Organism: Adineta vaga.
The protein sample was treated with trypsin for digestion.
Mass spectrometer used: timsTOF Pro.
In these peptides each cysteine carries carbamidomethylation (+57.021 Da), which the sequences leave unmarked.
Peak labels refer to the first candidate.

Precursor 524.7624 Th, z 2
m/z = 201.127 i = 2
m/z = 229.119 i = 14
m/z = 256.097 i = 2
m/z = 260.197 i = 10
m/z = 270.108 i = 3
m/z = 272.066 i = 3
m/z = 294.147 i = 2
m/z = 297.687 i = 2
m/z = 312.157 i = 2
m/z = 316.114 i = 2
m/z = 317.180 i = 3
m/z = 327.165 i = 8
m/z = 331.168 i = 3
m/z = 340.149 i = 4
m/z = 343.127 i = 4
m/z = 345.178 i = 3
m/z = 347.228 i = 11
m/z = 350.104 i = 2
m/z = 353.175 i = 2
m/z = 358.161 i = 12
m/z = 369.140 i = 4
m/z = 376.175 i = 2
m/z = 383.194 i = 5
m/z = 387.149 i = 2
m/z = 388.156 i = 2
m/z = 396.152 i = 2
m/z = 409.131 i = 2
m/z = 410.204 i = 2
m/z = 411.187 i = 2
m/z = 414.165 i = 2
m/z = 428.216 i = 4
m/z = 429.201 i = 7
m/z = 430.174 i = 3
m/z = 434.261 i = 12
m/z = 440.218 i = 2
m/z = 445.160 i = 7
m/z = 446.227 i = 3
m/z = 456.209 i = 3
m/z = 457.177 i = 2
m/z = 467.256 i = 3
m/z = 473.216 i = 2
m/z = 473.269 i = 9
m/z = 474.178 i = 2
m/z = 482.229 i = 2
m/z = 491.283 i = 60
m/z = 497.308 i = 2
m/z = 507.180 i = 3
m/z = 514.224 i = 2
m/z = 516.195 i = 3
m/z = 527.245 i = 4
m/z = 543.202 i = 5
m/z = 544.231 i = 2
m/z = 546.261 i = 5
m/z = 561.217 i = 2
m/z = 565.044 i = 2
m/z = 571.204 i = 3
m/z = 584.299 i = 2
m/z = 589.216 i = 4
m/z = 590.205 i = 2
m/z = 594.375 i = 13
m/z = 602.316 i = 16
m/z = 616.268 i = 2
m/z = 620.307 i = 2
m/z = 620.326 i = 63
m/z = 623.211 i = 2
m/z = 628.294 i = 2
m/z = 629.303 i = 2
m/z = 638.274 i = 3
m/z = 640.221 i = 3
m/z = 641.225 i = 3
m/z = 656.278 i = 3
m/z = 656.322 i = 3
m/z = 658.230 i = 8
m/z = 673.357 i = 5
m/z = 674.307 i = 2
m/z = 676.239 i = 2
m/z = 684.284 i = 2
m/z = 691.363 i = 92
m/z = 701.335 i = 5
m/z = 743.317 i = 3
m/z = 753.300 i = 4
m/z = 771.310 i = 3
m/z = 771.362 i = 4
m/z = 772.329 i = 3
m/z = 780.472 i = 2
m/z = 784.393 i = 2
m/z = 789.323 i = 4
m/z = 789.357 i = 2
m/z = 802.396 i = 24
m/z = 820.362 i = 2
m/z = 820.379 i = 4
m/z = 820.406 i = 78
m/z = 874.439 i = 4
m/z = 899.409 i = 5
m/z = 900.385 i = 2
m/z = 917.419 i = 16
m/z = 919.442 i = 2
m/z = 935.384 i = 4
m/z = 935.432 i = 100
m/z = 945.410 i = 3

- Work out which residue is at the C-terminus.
  That is lysine (K).

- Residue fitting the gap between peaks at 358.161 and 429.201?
  The distance between the peaks is 71.040, which fits the residue mass of alanine (A), 71.037.

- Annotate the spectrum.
  260.197 = y2 +LK, 347.228 = y3 +S, 434.261 = y4 +S, 491.283 = y5 +G, 620.326 = y6 +E, 691.363 = y7 +A, 820.406 = y8 +E, 935.432 = y9 +D, 229.119 = b2 +LD, 358.161 = b3 +E, 429.201 = b4 +A, 789.323 = b8, 473.269 = y5-18, 602.316 = y6-18, 673.357 = y7-18, 802.396 = y8-18, 917.419 = y9-18, 340.149 = b3-18, 411.187 = b4-18, 684.284 = b7-18, 771.310 = b8-18, 316.114 = DEA internal, 345.178 = GSSL internal, 387.149 = EAEG internal, 445.160 = DEAE internal

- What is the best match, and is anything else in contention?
  LDEAEGSSLK (confidence 0.99)

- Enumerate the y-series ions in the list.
  y2, y3, y4, y5, y6, y7, y8 and y9.